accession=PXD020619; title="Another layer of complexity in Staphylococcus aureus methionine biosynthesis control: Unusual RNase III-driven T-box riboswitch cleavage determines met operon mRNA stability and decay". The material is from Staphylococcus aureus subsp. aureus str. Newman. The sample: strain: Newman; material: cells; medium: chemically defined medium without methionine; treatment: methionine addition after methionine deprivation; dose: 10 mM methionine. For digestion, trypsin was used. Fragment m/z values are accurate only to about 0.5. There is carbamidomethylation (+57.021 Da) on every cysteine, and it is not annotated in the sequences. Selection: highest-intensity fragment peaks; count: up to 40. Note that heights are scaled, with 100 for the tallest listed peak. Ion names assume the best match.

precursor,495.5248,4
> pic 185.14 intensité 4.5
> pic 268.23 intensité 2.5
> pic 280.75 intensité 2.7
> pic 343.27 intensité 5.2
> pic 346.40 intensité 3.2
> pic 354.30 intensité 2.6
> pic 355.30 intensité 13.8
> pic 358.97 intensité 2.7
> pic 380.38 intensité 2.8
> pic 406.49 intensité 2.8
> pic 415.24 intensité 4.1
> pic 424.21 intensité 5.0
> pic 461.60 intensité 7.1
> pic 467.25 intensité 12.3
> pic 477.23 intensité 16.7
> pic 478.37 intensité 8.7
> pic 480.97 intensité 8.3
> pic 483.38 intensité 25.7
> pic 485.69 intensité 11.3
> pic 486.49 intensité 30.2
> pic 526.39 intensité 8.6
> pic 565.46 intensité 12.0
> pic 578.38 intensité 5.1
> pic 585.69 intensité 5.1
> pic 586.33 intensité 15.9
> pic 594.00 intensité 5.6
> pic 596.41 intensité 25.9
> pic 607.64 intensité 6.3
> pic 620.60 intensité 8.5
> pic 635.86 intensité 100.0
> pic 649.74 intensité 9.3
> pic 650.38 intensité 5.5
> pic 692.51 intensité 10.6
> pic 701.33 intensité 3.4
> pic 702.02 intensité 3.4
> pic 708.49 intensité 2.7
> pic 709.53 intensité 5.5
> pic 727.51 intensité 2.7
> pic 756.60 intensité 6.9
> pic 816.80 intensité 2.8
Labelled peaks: {"y4": 467.25, "y5": 596.41, "y6": 709.53, "y6 2+": 355.30, "b2": 185.14, "b11 2+": 586.33, "b12 2+": 635.86, "y5-H2O": 578.38}
Sequence: LAEEK[+8.0142]GHEIVGVIENTPK[+8.0142] (confidence 0.90)
Mods: a heavy SILAC label on K5 and a heavy SILAC label on K18
Molecular formula: C74[13C]12H143N19[15N]4O29
Calculated monoisotopic mass: 1978.0706 Da
Share of listed intensity explained: 44%
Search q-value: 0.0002
Taxon: Staphylococcus aureus
Observed mass: 1978.070 Da
Order not fixed by the main ion series: L1-A2, E3-G11, N15-K18